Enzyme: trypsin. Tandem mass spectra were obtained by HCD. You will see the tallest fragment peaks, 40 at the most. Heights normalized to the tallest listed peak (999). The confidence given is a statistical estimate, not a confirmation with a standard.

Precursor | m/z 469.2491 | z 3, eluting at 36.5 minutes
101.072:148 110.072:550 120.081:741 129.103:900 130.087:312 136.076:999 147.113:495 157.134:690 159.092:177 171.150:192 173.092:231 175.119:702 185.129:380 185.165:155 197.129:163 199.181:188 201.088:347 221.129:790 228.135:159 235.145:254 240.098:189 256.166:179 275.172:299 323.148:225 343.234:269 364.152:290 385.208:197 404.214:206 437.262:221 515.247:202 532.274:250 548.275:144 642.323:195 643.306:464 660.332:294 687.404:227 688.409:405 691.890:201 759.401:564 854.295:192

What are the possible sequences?
ALAEYVVQQEGAK
Conf.: 0.99
Alternatives: n/a

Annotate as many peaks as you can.
- immonium Q, 101.072
- y1-H2O, 129.103
- y1-NH3, 130.087
- immonium Y, 136.076
- y1, 147.113
- a2, 157.134
- AE-CO internal, 173.092
- b2, 185.129
- AE internal, 201.088
- VQ internal, 228.135
- b3, 256.166
- y3, 275.172
- AEY internal, 364.152
- b4, 385.208
- y4, 404.214
- y5-NH3, 515.247
- y5, 532.274
- b5, 548.275
- y6-H2O, 642.323
- y6-NH3, 643.306
- y6, 660.332
- y7, 759.401

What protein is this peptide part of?
Fatty acyl-CoA reductase 1 (FAR1, Q8WVX9, Homo sapiens), residues 209 to 221.